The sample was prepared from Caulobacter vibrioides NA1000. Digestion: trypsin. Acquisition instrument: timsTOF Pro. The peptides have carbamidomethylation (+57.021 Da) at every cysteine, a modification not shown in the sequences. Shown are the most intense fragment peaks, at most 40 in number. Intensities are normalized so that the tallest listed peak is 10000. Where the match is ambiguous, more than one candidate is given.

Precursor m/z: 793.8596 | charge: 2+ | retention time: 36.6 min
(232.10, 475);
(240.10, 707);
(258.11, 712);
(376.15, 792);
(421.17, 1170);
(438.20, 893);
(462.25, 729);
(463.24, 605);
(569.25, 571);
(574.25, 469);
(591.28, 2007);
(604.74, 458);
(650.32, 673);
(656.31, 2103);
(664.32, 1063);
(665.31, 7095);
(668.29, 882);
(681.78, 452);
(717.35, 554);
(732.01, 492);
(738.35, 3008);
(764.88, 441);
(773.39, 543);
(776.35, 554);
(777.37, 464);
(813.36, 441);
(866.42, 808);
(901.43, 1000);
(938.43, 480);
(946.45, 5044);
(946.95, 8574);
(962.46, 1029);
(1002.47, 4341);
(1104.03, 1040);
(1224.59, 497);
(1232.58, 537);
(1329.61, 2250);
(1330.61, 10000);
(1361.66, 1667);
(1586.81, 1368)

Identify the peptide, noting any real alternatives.
EQPTETYFETWR (99%)

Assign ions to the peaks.
462.25 = y3, 591.28 = y4, 738.35 = y5, 901.43 = y6, 1002.47 = y7, 1232.58 = y9, 1329.61 = y10, 665.31 = y10++, 258.11 = b2, 656.31 = y10-H2O++, 240.10 = b2-H2O, 438.20 = b4-H2O, 668.29 = b6-H2O

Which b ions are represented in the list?
b2.

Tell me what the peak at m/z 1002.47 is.
At m/z 1002.47: y7, corresponding to the last 7 residues (TYFETWR), charge 1+.

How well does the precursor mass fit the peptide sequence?
Since the calculated m/z is 793.8597, the error works out to -0.2 ppm.

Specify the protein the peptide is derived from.
glutathione-specific gamma-glutamylcyclotransferase (CCNA_02303, A0A0H3CAC2), residues 89 to 100.